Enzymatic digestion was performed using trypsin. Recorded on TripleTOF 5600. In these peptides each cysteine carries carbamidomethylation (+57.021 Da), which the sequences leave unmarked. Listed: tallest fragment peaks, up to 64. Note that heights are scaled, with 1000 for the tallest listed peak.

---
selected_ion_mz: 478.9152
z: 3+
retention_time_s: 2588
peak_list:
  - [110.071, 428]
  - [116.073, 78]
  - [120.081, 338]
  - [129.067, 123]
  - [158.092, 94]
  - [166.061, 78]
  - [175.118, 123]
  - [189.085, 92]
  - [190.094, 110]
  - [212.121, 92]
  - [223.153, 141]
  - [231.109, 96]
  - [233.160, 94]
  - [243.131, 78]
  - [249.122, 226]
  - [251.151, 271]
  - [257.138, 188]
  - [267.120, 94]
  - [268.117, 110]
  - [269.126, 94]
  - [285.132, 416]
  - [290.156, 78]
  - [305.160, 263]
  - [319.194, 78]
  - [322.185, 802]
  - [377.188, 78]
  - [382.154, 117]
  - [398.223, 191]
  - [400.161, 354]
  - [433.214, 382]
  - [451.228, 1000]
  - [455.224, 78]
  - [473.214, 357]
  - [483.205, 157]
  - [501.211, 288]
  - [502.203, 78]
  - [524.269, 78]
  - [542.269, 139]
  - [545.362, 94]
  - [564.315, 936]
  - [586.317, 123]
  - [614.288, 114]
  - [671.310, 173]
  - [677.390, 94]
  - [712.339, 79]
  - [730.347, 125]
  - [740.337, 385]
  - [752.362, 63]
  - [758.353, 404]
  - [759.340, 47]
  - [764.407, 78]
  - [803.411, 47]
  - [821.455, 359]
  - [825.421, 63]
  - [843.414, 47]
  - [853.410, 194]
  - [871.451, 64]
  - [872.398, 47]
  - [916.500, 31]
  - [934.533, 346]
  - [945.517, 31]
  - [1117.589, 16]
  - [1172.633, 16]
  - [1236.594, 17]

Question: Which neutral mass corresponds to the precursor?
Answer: 1433.724 Da. Working: subtract the proton mass 1.00728 from the m/z, then multiply by 3.

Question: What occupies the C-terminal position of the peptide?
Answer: R, arginine.

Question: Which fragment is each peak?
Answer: 175.118 is y1, 322.185 is y2, 451.228 is y3, 564.315 is y4, 677.390 is y5, 821.455 is y7, 934.533 is y8, 501.211 is b4, 614.288 is b5, 671.310 is b6, 758.353 is b7, 158.092 is y1-17, 305.160 is y2-17, 433.214 is y3-18, 483.205 is b4-18, 740.337 is b7-18, 853.410 is b8-18, 189.085 is a2, 473.214 is a4, 730.347 is a7, 223.153 is internal HL-28, 243.131 is internal IE, 251.151 is internal HL, 257.138 is internal FH-28, 285.132 is internal FH, 400.161 is internal DFH, 110.071 is H immonium, 120.081 is F immonium

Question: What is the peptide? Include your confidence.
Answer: TDFHLGSIIEFR (0.99)